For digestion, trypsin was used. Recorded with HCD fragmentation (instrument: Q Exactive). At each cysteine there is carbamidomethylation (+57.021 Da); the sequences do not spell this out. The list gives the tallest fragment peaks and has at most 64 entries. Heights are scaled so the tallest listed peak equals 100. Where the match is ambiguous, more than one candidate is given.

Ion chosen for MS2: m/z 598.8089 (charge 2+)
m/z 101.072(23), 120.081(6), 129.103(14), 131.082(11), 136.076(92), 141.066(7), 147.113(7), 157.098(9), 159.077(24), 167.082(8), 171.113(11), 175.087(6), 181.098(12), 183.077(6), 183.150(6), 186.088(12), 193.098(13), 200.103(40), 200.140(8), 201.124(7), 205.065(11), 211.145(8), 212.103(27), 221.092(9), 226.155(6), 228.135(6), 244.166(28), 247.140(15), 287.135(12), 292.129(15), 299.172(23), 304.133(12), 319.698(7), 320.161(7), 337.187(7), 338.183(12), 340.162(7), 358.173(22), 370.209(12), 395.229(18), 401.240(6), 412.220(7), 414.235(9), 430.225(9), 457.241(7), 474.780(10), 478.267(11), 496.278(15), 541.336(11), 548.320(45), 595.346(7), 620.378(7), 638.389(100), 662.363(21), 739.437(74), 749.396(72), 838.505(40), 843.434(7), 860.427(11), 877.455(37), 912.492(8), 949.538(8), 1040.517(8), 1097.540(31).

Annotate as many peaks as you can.
338.18 y2 | 548.32 y4 | 662.36 y5 | 749.40 y6 | 877.46 y7 | 1040.52 y8 | 1097.54 y9 | 157.10 b2 | 320.16 b3 | 860.43 y7-NH3 | 430.23 y7-H2O 2+ | 129.10 a2 | 412.22 internal-SNPI | 101.07 imm Q | 136.08 imm Y

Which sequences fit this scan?
VGYQSNPIRY
Probability correct: 0.99

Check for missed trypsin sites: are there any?
Uncut after R9; total 1.

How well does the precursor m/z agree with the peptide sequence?
With a calculated m/z of 598.8066, the error comes to +3.9 ppm.

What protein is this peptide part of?
Opacity protein-like surface antigen (JBJ86_09400, A0A378K2V1), residues 64 to 73; it is shared, with other genes numbering 2.